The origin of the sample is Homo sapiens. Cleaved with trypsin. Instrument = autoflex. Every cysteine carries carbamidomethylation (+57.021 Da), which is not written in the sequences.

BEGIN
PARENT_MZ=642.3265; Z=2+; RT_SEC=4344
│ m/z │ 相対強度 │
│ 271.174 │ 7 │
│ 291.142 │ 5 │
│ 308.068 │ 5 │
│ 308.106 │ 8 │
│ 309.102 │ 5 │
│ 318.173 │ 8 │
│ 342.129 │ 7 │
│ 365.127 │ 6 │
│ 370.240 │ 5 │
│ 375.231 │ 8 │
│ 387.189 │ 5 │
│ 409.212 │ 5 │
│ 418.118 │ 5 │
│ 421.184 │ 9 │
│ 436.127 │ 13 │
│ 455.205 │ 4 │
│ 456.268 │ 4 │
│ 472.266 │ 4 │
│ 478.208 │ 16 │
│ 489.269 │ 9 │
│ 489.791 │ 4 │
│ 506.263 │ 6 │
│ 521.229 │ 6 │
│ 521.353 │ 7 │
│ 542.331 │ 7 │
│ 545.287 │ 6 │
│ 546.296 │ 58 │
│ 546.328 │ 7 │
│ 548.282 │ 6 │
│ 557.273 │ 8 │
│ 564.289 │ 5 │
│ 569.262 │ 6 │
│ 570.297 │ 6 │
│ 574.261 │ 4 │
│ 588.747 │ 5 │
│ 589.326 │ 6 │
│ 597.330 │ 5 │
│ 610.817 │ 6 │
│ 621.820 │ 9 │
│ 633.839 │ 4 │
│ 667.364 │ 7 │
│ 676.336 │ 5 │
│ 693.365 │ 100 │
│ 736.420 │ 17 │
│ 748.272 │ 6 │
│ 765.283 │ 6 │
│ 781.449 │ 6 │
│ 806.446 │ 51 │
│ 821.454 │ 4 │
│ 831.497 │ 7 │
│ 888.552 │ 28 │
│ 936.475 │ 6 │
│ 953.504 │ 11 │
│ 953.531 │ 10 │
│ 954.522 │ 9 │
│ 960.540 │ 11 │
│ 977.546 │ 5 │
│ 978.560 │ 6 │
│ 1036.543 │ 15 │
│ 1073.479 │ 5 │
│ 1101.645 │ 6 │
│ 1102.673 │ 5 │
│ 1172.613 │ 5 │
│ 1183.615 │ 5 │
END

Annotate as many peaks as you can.
- 489.269: y4
- 546.296: y5 +G
- 693.365: y6 +F
- 806.446: y7 +L
- 953.531: y8 +F
- 557.273: y9^2 +C
- 478.208: b4
- 271.174: y2-NH3
- 676.336: y6-NH3
- 936.475: y8-NH3
- 308.106: internal CF
- 421.184: internal LCF

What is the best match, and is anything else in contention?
{"GLCFLFGSNLR": "99%"}